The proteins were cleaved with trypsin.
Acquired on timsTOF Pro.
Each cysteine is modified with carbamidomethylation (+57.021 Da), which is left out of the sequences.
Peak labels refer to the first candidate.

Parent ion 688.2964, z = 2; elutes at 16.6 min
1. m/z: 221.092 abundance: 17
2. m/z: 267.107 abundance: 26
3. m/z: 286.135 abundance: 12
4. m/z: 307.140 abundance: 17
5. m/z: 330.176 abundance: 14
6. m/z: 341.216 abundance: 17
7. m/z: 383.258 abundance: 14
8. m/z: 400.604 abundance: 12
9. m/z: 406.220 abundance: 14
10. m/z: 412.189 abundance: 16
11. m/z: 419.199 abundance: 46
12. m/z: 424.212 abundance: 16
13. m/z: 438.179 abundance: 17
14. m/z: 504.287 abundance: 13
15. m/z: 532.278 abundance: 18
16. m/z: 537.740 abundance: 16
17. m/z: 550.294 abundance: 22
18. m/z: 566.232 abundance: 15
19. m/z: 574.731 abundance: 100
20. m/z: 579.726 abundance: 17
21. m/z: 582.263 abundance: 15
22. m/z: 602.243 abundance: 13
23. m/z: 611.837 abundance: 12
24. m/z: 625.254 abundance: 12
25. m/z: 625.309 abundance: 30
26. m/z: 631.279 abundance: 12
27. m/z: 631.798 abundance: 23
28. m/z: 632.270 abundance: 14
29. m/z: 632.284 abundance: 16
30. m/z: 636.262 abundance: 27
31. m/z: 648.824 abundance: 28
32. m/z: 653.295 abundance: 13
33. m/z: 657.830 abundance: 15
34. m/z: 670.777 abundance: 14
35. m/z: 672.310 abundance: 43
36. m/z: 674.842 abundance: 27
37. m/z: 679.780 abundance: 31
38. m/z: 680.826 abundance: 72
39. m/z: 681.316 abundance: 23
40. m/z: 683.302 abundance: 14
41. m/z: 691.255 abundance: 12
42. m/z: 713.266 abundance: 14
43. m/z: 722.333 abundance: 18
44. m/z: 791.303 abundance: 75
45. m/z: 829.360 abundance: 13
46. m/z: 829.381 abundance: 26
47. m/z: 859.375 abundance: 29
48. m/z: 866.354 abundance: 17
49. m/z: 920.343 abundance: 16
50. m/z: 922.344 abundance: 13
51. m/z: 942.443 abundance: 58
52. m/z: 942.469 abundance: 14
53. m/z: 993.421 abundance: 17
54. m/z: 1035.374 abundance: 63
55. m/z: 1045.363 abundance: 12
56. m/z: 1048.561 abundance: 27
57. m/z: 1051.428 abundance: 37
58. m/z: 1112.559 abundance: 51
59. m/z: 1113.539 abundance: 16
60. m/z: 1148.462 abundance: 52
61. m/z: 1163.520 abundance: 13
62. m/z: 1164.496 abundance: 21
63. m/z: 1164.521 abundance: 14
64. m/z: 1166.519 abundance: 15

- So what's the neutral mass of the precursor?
  The value is 1374.578 Da, the product of (m/z − 1.00728) and 2.

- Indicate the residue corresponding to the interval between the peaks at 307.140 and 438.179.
  Peak-to-peak difference 131.039; matches methionine (M), residue mass 131.040.

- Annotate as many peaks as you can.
  307.140 y2, 438.179 y3, 791.303 y6, 920.343 y7, 1035.374 y8, 1148.462 y9, 574.731 y9++, 631.279 y10++, 341.216 b3, 722.333 b6, 412.189 b7++, 566.232 y9-NH3++, 1051.428 b9-H2O, 679.780 prec-NH3++

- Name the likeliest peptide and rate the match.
  NLLDEHTDMCK
Certainty: 99%